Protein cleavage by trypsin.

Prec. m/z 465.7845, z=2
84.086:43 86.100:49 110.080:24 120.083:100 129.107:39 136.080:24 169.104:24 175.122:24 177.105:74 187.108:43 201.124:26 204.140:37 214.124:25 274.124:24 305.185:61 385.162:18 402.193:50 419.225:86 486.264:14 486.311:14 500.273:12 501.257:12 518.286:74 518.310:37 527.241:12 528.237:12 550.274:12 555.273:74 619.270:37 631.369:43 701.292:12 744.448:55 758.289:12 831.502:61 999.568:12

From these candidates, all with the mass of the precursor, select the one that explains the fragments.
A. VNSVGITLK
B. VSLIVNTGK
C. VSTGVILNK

(B)

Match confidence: near certain, 99%
Peak identities: 419.225 is y4 | 518.286 is y5 | 305.185 is y3 | 831.502 is y8 | 744.448 is y7 | 402.193 is y4-NH3 | 187.108 is b2 | 631.369 is y6 | 500.273 is y5-H2O | 501.257 is y5-NH3